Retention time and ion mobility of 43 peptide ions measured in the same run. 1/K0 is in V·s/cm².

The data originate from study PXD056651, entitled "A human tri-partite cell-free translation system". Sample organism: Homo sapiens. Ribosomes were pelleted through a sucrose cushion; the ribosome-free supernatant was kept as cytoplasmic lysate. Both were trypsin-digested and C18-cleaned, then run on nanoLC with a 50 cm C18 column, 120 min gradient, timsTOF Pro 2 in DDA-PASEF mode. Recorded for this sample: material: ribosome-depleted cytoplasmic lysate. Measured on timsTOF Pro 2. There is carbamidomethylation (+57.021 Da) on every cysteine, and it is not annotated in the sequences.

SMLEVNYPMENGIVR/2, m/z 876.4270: 80.8 min, 1/K0 1.070
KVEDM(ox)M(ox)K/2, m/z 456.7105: 1.8 min, 1/K0 0.788
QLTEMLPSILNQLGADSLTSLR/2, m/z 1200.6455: 105.1 min, 1/K0 1.313
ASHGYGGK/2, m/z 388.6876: 1.4 min, 1/K0 0.722
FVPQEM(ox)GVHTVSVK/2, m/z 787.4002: 38.9 min, 1/K0 1.063
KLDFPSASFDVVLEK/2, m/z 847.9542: 86.6 min, 1/K0 1.074
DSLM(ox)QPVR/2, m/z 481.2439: 23.5 min, 1/K0 0.795
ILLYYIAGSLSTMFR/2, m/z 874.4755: 105.4 min, 1/K0 1.087
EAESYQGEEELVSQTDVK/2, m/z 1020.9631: 54.5 min, 1/K0 1.146
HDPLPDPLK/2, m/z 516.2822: 47.4 min, 1/K0 0.838
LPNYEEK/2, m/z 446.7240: 21.7 min, 1/K0 0.791
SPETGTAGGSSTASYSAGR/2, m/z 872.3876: 19.6 min, 1/K0 1.024
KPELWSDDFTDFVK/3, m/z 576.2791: 84.7 min, 1/K0 0.809
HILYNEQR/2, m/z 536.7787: 16.5 min, 1/K0 0.864
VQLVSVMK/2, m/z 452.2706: 53.4 min, 1/K0 0.795
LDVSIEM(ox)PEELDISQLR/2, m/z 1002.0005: 90.6 min, 1/K0 1.156
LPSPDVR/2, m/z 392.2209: 30.2 min, 1/K0 0.749
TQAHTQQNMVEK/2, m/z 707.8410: 9.7 min, 1/K0 0.967
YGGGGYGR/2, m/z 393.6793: 11.4 min, 1/K0 0.741
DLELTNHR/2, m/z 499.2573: 24.6 min, 1/K0 0.819
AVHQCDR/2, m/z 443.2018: 0.8 min, 1/K0 0.777
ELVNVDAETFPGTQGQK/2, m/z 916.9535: 65.7 min, 1/K0 1.097
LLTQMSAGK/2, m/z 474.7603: 25.2 min, 1/K0 0.780
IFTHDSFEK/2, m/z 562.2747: 29.4 min, 1/K0 0.892
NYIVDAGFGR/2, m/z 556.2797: 58.4 min, 1/K0 0.864
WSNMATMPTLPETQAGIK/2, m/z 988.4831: 80.2 min, 1/K0 1.156
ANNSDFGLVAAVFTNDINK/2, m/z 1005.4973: 103.9 min, 1/K0 1.172
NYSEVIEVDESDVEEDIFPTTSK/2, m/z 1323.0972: 95.2 min, 1/K0 1.299
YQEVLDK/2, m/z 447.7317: 23.0 min, 1/K0 0.789
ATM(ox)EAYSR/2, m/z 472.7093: 9.9 min, 1/K0 0.795
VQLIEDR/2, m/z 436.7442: 36.8 min, 1/K0 0.786
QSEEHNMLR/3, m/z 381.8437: 13.0 min, 1/K0 0.724
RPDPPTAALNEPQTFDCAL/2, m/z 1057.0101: 77.7 min, 1/K0 1.171
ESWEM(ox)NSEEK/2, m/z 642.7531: 18.4 min, 1/K0 0.932
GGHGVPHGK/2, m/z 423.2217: 4.1 min, 1/K0 0.750
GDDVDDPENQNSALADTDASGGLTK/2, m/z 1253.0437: 52.0 min, 1/K0 1.234
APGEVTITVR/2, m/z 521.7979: 44.5 min, 1/K0 0.851
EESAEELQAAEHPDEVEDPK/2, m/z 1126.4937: 42.8 min, 1/K0 1.272
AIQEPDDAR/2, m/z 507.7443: 16.7 min, 1/K0 0.814
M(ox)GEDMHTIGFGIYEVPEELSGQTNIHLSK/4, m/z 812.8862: 90.5 min, 1/K0 1.013
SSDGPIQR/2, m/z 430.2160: 12.8 min, 1/K0 0.743
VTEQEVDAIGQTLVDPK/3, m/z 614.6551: 77.4 min, 1/K0 0.899
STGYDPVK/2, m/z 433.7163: 20.1 min, 1/K0 0.768